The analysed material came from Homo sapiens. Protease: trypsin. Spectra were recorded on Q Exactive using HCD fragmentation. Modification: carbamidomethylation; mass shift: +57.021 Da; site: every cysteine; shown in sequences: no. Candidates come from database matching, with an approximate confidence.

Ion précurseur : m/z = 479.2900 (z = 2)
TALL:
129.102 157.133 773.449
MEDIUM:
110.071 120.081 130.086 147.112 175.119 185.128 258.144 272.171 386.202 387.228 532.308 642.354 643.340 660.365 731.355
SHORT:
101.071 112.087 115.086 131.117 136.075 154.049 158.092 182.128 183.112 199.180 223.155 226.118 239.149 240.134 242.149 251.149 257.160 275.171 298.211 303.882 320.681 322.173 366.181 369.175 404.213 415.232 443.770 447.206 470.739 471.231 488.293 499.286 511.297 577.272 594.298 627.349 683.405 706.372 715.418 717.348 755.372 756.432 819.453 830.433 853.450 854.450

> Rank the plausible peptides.
ALLQKEQK, 0.99

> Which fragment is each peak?
a2 157.133, y6 773.449, y1-H2O 129.102, b2 185.128, y5 660.365, y1 147.112, y4 532.308, y5-NH3 643.340, y6²⁺ 387.228, y1-NH3 130.086, y3-H2O 386.202, y2-NH3 258.144, y5-H2O 642.354, y7²⁺ 443.770, y2 275.171, internal LQKE 499.286, internal LQ 242.149, y2-H2O 257.160, y3 404.213, immonium Q 101.071, b6 683.405, y5-NH3²⁺ 322.173, b3 298.211

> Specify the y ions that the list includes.
y1, y2, y3, y4, y5, y6 and y7.

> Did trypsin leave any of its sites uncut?
The enzyme failed to cut after K5, giving a count of 1.